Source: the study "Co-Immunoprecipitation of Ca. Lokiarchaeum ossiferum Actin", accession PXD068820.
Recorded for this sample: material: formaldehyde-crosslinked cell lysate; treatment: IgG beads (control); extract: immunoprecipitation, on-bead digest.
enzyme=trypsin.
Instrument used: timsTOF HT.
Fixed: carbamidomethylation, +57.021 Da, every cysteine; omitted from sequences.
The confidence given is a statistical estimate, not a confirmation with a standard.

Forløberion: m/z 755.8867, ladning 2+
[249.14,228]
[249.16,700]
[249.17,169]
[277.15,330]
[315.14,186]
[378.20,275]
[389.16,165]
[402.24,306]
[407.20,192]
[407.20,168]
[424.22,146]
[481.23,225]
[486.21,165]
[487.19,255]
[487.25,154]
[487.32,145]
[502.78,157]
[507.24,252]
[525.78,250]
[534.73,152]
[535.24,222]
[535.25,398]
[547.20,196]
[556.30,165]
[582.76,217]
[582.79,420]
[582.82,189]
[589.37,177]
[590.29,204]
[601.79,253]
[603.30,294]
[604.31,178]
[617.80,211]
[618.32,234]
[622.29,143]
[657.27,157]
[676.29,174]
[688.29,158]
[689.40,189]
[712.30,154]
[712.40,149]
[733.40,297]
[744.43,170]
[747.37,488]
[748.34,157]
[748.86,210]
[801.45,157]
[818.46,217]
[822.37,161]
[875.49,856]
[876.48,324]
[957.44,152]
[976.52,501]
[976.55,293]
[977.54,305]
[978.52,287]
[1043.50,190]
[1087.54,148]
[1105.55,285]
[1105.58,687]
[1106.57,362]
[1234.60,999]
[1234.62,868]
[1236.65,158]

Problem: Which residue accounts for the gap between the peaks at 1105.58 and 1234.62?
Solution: The observed gap, 129.04, agrees with the residue mass of glutamate (E), 129.04.

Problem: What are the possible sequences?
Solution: YIEETGETTNLLK
ID confidence: 0.99

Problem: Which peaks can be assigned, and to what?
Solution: a2 249.16, a3 378.20, internal-TGET 389.16, y4 487.32, a4 507.24, b4 535.24, y11^2 617.80, prec-17^2 747.37, y7 818.46, b7 822.37, y8 875.49, y9 976.52, y10-18 1087.54, y10 1105.58, y11 1234.62